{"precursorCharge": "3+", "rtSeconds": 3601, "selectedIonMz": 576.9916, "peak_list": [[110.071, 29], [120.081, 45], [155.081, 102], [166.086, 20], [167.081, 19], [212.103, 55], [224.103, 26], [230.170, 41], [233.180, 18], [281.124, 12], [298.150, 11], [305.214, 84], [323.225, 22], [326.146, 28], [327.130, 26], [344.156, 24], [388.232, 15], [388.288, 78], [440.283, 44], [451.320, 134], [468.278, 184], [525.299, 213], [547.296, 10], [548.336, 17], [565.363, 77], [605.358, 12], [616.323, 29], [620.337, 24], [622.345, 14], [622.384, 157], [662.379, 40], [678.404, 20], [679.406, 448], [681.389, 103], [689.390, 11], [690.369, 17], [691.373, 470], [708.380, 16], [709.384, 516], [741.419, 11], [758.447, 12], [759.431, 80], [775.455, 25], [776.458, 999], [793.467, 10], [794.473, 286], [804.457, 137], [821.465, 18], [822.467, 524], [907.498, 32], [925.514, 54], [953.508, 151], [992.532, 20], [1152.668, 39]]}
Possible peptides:
1. [TMTpro]-YGPSLMPGGNK[TMTpro], probability 99%
Mods: a TMTpro tag on the N-terminus and a TMTpro tag on K11
Molecular formula: C65[13C]14H127N15[15N]4O21S
Monoisotopic mass: 1727.9526 Da
Error: +0.2 ppm
Bonds covered: 9 of 10
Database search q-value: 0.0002
Order not fixed by the main ion series: P3-S4
Peak identities: {"155.08": "int GP", "212.10": "int PGG", "305.21": "cleaved tag", "326.15": "int PGGN", "440.28": "a1", "451.32": "y1", "468.28": "b1", "525.30": "b2", "548.34": "y2-NH3", "565.36": "y2", "605.36": "y3-NH3", "622.38": "y3", "662.38": "y4-NH3", "679.41": "y4", "681.39": "a4", "691.37": "b4-H2O", "709.38": "b4", "759.43": "y5-NH3", "776.46": "y5", "794.47": "a5", "804.46": "b5-H2O", "822.47": "b5", "907.50": "y6", "925.51": "a6", "953.51": "b6"}

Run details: The sample was taken from Rattus norvegicus. The sample: material: hippocampus; time: young adult (8 weeks old at start); tmt mix: ethanol gavage and water gavage rats; fraction: 14. The digesting enzyme was trypsin. Data acquired on Q Exactive HF.